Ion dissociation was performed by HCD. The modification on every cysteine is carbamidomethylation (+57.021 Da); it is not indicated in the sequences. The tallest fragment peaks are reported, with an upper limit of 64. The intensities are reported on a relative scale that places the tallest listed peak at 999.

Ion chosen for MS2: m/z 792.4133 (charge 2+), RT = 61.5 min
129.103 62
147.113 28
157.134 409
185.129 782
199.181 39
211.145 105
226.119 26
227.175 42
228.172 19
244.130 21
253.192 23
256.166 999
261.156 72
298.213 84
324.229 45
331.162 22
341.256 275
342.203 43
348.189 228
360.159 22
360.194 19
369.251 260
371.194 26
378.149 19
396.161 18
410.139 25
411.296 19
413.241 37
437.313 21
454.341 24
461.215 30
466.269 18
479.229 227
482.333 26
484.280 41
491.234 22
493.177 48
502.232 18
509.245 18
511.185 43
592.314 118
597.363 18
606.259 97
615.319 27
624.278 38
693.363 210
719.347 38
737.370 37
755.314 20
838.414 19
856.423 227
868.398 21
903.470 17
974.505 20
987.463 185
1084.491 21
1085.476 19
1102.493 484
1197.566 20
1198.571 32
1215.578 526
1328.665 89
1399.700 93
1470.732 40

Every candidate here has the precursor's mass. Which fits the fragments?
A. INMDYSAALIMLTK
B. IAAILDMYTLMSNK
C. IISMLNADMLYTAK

IAAILDMYTLMSNK, labeled B. Matching the b and y ions to the spectrum gives 2 for A, 18 for B and 3 for C.

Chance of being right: 0.99
Identified fragments: 129.103 y_1-H2O, 147.113 y_1, 157.134 a_2, 185.129 b_2, 199.181 internal IL-CO, 227.175 internal IL, 228.172 a_3, 244.130 y_2-NH3, 256.166 b_3, 261.156 y_2, 298.213 internal AIL, 331.162 y_3-NH3, 341.256 a_4, 342.203 internal ILD, 348.189 y_3, 360.159 internal LDM, 369.251 b_4, 378.149 internal MYT-H2O, 396.161 internal MYT, 410.139 internal DMY, 413.241 internal AILD, 454.341 a_5, 461.215 y_4-H2O, 479.229 y_4, 482.333 b_5, 509.245 internal MYTL, 511.185 internal DMYT, 592.314 y_5, 597.363 b_6, 693.363 y_6, 838.414 y_7-H2O, 856.423 y_7, 974.505 b_9-H2O, 987.463 y_8, 1084.491 y_9-H2O, 1085.476 y_9-NH3, 1102.493 y_9, 1197.566 y_10-H2O, 1215.578 y_10, 1328.665 y_11, 1399.700 y_12, 1470.732 y_13